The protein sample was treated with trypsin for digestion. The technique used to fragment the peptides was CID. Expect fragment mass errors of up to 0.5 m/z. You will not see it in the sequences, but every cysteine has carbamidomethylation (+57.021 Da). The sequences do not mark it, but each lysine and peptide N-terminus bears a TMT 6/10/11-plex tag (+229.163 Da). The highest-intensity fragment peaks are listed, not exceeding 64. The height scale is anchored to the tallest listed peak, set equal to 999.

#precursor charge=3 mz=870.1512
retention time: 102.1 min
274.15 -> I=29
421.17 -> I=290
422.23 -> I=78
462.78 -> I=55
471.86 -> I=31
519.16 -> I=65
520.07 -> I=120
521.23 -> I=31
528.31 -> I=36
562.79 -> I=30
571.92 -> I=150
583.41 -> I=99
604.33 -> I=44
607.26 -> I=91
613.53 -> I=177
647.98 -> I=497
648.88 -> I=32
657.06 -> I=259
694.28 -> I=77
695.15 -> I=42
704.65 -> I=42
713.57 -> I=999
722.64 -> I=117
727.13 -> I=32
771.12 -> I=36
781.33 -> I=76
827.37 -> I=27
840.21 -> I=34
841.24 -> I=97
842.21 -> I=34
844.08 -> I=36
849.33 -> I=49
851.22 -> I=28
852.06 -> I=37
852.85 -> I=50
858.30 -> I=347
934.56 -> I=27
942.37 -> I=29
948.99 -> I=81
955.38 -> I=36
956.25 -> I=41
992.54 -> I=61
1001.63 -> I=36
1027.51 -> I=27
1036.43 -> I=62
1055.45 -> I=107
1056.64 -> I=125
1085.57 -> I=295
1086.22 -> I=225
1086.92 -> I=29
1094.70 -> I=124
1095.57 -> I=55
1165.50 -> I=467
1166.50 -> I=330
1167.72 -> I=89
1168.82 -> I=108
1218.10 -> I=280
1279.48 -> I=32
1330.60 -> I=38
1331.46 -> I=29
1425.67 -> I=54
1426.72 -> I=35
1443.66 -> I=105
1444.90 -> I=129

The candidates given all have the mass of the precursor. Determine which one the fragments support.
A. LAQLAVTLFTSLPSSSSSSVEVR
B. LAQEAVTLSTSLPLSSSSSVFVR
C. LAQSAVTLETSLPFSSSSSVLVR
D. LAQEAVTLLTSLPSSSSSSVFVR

Choice B (LAQEAVTLSTSLPLSSSSSVFVR).

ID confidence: high
Ion assignments:
m/z 274.15: y2+
m/z 421.17: y3+
m/z 422.23: y3+ isotope
m/z 520.07: y4+
m/z 521.23: y4+ isotope
m/z 571.92: b9++
m/z 583.41: y11++
m/z 607.26: y5+
m/z 657.06: b11-H2O++
m/z 694.28: y6+
m/z 695.15: y6+ isotope
m/z 713.57: b12-H2O++
m/z 722.64: b12++
m/z 781.33: y7+
m/z 827.37: b14++
m/z 841.24: b6+
m/z 842.21: b6+ isotope
m/z 851.22: y8-NH3+
m/z 942.37: b7+
m/z 948.99: b17-H2O++
m/z 955.38: y9+
m/z 992.54: b18-H2O++
m/z 1001.63: b18++
m/z 1027.51: a8+
m/z 1055.45: b8+
m/z 1085.57: b20-H2O++
m/z 1094.70: b20++
m/z 1165.50: y11+
m/z 1166.50: y11+ isotope
m/z 1218.10: b22++
m/z 1330.60: b11+
m/z 1331.46: b11+ isotope
m/z 1425.67: b12-H2O+
m/z 1426.72: b12-H2O+ isotope
m/z 1443.66: b12+